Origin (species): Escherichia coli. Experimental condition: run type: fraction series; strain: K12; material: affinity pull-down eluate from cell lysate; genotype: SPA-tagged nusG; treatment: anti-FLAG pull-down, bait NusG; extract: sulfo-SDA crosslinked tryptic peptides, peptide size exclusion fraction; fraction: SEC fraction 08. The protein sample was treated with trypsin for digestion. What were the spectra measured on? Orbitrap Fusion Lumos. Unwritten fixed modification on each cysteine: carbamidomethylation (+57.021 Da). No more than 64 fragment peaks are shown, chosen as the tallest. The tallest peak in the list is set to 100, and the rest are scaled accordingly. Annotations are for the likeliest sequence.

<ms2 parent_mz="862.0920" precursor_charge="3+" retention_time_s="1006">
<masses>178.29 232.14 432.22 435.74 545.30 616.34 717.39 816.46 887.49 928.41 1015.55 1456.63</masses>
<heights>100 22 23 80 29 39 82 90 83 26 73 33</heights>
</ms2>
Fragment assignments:
232.14: y(2)
432.22: y(4)
545.30: y(5)
616.34: y(6)
717.39: y(7)
816.46: y(8)
887.49: y(9)
928.41: b(7)
1015.55: y(10)
1456.63: b(12)
Interpretation: ERQEQQEQEAAELQAVTAIAEGR 90%
Mods: none | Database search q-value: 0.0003 | From protein: DNA-directed RNA polymerase subunit omega (rpoZ, P0A802) | Precursor neutral mass: 2583.254 Da | Order not shown by the fragments: E1-E7, Q8-E12, A20-E21, G22-R23